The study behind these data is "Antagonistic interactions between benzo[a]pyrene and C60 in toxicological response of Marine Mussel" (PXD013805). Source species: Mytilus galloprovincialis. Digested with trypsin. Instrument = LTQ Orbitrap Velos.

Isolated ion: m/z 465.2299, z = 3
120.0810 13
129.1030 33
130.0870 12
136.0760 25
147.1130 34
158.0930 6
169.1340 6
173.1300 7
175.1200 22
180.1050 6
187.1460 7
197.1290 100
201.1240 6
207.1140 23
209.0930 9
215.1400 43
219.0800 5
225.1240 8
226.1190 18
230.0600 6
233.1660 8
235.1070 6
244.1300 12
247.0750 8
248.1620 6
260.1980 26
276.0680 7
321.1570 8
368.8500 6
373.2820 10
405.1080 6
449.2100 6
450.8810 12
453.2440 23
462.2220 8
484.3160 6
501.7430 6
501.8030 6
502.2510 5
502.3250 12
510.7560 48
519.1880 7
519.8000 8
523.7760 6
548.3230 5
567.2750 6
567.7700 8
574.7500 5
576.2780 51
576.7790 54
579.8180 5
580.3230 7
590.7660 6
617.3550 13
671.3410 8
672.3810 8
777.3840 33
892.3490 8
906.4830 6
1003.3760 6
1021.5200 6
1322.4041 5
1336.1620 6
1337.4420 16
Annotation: 147.1130: y1; 260.1980: y2; 373.2820: y3; 187.1460: y3++; 502.3250: y4; 617.3550: y5; 777.3840: y6; 453.2440: y7++; 510.7560: y8++; 576.2780: y9++; 892.3490: b7; 129.1030: y1-H2O; 130.0870: y1-NH3; 484.3160: y4-H2O; 567.2750: y9-H2O++; 567.7700: y9-NH3++; 225.1240: b2-H2O; 215.1400: a2; 219.0800: internal-MD-CO; 244.1300: internal-DK; 247.0750: internal-MD; 276.0680: internal-C(+57.02)D; 405.1080: internal-C(+57.02)DE; 519.1880: internal-DKC(+57.02)D; 576.7790: y9++ iso1
Ranking:
1. EIMDKC(+57.02)DEIIK (prob. 0.99)
Modifications: carbamidomethylation on C6 | Elemental formula: C58H100N14O21S2 | Share of listed intensity explained: 53% | Bond coverage: 9 of 10 | Stretches of unproven order: E1-I2